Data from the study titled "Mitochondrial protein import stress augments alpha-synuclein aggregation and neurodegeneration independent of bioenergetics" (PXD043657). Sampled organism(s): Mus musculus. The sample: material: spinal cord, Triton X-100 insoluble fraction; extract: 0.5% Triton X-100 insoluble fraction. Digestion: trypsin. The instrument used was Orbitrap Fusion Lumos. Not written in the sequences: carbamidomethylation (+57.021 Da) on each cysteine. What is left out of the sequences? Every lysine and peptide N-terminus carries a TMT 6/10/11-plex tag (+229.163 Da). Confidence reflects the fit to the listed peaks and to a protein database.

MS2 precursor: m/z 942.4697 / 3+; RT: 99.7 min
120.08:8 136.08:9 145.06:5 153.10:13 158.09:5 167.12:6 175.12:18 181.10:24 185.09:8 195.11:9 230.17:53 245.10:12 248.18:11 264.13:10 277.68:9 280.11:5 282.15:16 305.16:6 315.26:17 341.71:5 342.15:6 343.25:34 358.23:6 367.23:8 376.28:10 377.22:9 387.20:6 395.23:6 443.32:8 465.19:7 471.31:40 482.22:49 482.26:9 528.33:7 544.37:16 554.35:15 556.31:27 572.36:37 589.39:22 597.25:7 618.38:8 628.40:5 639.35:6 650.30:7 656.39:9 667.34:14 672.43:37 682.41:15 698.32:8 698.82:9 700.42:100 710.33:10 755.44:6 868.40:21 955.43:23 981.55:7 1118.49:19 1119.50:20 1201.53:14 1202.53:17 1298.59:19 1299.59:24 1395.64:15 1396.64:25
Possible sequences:
#1 LQTQPPSLSGQPPM[Oxidation]YSGTLDCFR	99%
Chemical formula: C120[13C]4H194N31[15N]O39S2
Calculated mass: 2824.3727 Da
Backbone bonds with an ion: 12 of 22
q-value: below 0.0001
From protein: Mitochondrial carnitine/acylcarnitine carrier protein (Slc25a20, Q9Z2Z6)
Measured neutral mass: 2824.387 Da
Identified fragments:
* 700.42 = b4
* 230.17 = intact tag
* 482.22 = y3
* 471.31 = b2
* 672.43 = a4
* 572.36 = b3
* 343.25 = b1
* 1396.64 = y12-CH4SO isotope
* 1299.59 = y11-CH4SO isotope
* 955.43 = y8
* 868.40 = y7
* 1119.50 = y9 isotope
* 1118.49 = y9
* 1298.59 = y11-CH4SO
* 175.12 = y1
* 1202.53 = y10-CH4SO isotope
* 315.26 = a1
* 282.15 = internal PPS
* 544.37 = a3
* 1395.64 = y12-CH4SO
* 554.35 = b3-H2O
* 682.41 = b4-H2O
* 1201.53 = y10-CH4SO
* 245.10 = internal PM[Oxidation]
* 264.13 = internal PPS-H2O
* 710.33 = y5
* 482.26 = internal PPSLS
* 136.08 = Imm-Y
* 195.11 = internal PP
* 120.08 = Imm-F
* 185.09 = internal PS
* 443.32 = a2
* 597.25 = y4
* 465.19 = y3-NH3
* 981.55 = b7
* 395.23 = internal PPSL
* 167.12 = internal PP-CO
* 305.16 = y2-NH3
* 342.15 = internal PPM[Oxidation]
* 145.06 = internal SG
* 158.09 = y1-NH3